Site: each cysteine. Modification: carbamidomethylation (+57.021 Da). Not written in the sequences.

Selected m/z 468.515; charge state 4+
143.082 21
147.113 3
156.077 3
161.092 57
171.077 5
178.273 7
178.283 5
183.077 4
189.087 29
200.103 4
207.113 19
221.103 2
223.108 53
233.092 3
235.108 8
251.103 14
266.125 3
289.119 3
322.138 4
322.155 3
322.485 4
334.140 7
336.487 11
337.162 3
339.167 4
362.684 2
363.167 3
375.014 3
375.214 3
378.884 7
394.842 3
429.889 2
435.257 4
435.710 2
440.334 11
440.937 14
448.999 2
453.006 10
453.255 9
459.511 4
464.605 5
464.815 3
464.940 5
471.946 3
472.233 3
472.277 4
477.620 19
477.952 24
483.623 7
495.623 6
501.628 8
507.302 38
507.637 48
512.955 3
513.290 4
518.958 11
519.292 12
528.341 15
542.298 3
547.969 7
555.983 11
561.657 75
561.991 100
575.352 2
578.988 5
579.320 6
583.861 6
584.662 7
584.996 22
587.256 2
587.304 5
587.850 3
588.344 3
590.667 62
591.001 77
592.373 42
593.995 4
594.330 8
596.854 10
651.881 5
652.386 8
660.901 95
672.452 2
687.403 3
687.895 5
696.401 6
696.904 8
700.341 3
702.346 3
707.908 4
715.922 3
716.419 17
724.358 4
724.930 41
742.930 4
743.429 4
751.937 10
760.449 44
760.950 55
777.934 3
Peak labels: y1 147.113 | a2 161.092 | b2-H2O 171.077 | b2 189.087 | int(AQ) 200.103 | int(YA-CO) 207.113 | int(SY-CO) 223.108 | int(SY-H2O) 233.092 | int(YA) 235.108 | int(SY) 251.103 | int(QH) 266.125 | int(SYA) 322.138 | b3-H2O 334.140 | int(AQH) 337.162 | int(YAQ) 363.167 | y10+++ 440.937 | y11+++ 483.623 | y12+++ 507.302 | y12+++ iso1 507.637 | y8++ 528.341 | y13+++ 561.657 | y13+++ iso1 561.991 | y9-NH3++ 583.861 | y14+++ 590.667 | y14+++ iso1 591.001 | y9++ 592.373 | y10-NH3++ 652.386 | y10++ 660.901 | y5 672.452 | y11-NH3++ 716.419 | y11++ 724.930 | y12-NH3++ 751.937 | y12++ 760.449 | y12++ iso1 760.950
Match: TSYAQHQQVRQIRKK
Assignment confidence: firm
Modifications: none; Elemental formula: C80H135N29O23; Calculated monoisotopic mass: 1870.0286 Da; Explained intensity: 71%; Bonds covered: 9 of 14; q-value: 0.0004; Stretches of unproven order: Q8-R10, Q11-K14

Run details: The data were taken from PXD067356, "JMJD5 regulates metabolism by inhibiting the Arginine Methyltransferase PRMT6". Species listed for the study: Homo sapiens and Mus musculus. The proteins had been digested by trypsin. The measurements used Orbitrap Fusion Lumos as the mass spectrometer and HCD for fragmentation.